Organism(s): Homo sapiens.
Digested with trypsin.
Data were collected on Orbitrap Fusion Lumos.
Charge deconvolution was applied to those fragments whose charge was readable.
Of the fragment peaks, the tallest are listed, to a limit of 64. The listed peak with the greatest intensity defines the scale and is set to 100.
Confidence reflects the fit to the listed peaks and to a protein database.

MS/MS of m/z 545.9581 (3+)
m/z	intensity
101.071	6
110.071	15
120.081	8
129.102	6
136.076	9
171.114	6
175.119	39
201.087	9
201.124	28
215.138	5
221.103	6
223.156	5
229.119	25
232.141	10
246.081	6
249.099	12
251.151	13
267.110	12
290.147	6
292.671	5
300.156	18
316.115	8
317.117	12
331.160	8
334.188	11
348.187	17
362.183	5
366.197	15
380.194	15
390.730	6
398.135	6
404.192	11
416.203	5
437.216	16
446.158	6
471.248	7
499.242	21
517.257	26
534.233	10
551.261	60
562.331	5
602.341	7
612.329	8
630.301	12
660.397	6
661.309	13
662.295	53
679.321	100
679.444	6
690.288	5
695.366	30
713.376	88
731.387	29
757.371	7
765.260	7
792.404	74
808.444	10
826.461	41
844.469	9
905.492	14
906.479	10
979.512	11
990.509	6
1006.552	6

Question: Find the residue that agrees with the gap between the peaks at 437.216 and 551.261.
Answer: The residue mass of asparagine (N) is 114.043, which matches the gap of 114.045.

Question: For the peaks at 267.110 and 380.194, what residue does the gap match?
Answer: Spacing 113.084 -> leucine or isoleucine (L/I), residue mass 113.084.

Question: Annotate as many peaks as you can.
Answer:
175.119 y1
290.147 y2
437.216 y3
551.261 y4
679.321 y5
792.404 y6
905.492 y7
267.110 b2
380.194 b3
517.257 b4
731.387 b6
366.197 b6++
844.469 b7
534.233 y4-NH3
661.309 y5-H2O
662.295 y5-NH3
331.160 y5-H2O++
249.099 b2-H2O
362.183 b3-H2O
499.242 b4-H2O
612.329 b5-H2O
713.376 b6-H2O
826.461 b7-H2O
215.138 int(LT)
223.156 int(HL-CO)
251.151 int(HL)
101.071 imm. Q
110.071 imm. H
120.081 imm. F

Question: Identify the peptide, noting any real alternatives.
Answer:
#1 EHLHLTIIQNFDR, 0.99

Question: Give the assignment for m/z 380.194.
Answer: The ion b3 gives the peak at m/z 380.194; it corresponds to the first 3 residues (EHL), charge 1+.